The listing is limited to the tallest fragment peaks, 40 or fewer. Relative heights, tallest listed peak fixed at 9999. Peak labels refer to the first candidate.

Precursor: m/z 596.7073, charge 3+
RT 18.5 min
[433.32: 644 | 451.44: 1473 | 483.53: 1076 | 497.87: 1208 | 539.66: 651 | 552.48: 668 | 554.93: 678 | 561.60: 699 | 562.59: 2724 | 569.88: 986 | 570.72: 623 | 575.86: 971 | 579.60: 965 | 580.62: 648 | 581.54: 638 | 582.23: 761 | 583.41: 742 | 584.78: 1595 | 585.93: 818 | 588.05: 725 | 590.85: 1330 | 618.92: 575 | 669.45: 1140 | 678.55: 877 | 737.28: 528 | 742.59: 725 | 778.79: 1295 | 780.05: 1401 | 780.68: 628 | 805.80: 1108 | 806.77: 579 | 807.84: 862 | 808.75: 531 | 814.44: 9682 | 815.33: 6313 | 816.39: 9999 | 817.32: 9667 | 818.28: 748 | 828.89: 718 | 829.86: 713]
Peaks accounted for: 451.44 [y1], 552.48 [y2], 678.55 [y6++], 497.87 [b3++], 562.59 [b4++], 618.92 [b5++], 669.45 [b6++ or y6-H2O++], 590.85 [parent-H2O+++]
Likeliest peptide: (tmtpro)-QK(tmtpro)EEITK(tmtpro)
Assignment confidence: likely
Other candidates: (tmtpro)-QEK(tmtpro)EITK(tmtpro) - long shot
More than one sequence is compatible with the scan.
Measured neutral mass: 1787.100 Da

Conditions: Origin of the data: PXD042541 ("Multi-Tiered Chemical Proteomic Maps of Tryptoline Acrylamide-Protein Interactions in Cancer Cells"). organism=Homo sapiens. Sample details: strain: Ramos; material: cells. The protease here was trypsin. Peptide fragmentation: CID. Fragment masses are of low resolution, good to about 0.5 m/z.